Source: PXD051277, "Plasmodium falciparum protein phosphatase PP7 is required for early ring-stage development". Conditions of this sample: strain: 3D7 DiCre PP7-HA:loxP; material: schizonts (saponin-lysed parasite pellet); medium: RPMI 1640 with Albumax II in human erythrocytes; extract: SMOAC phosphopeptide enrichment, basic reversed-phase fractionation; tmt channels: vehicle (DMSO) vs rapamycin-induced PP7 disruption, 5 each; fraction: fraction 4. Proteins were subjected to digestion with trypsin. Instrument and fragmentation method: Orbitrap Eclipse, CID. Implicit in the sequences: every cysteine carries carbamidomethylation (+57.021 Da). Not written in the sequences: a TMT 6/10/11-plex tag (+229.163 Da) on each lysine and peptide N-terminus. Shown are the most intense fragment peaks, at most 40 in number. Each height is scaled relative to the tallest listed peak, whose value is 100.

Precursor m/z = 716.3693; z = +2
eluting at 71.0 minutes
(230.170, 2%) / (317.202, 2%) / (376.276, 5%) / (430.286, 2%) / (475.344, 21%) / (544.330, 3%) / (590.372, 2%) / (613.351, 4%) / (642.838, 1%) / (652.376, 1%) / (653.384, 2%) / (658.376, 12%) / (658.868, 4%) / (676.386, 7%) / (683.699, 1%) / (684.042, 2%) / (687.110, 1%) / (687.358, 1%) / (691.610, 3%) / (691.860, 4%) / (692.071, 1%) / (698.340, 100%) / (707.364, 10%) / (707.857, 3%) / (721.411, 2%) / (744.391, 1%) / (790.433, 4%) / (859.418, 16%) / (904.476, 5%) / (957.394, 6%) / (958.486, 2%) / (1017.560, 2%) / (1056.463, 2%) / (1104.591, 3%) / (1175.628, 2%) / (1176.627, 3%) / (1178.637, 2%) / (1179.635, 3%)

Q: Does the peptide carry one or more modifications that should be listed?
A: Yes, it has phosphorylation on S4.

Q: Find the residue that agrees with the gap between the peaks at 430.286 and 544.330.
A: The observed gap, 114.044, agrees with the residue mass of asparagine (N), 114.043.

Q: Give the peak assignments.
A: 376.28 -> y1, 475.34 -> y2, 590.37 -> y3, 721.41 -> y4, 317.20 -> b1, 430.29 -> b2, 544.33 -> b3, 957.39 -> b6, 1056.46 -> b7, 790.43 -> y5-H3PO4, 904.48 -> y6-H3PO4, 1017.56 -> y7-H3PO4, 613.35 -> b4-H3PO4, 744.39 -> b5-H3PO4, 859.42 -> b6-H3PO4, 958.49 -> b7-H3PO4, 707.36 -> precursor-H2O++, 707.86 -> precursor-NH3++, 230.17 -> cleaved tag

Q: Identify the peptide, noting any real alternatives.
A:
1. SINS(+79.97)MDVK (99%)

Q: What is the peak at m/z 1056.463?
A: The identity of the m/z 1056.463 peak is b7: the first 7 residues (SINSMDV), charge 1+.